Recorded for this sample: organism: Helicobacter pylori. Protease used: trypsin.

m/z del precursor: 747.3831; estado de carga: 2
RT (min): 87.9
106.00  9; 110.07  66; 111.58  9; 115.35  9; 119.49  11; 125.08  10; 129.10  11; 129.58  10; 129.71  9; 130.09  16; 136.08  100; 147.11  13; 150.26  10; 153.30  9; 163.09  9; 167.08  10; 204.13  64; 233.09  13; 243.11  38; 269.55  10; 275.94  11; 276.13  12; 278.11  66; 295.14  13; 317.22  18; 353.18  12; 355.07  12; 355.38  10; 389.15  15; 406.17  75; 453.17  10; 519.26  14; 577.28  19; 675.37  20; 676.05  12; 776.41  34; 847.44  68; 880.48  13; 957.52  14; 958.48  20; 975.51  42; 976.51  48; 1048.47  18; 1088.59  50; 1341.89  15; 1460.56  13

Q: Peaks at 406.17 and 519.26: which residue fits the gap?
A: The gap equals 113.09 and corresponds to leucine or isoleucine (L/I), which has a residue mass of 113.08.

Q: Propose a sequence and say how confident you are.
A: YNQLQATTQELGK
How sure: 99%

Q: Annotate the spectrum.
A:
- 129.10: y1-H2O
- 130.09: y1-NH3
- 136.08: immonium Y
- 147.11: y1
- 204.13: y2
- 243.11: int. NQ
- 278.11: b2
- 317.22: y3
- 389.15: b3-NH3
- 406.17: b3
- 519.26: b4
- 675.37: y6
- 776.41: y7
- 847.44: y8
- 958.48: y9-NH3
- 975.51: y9
- 976.51: y9 13C
- 1088.59: y10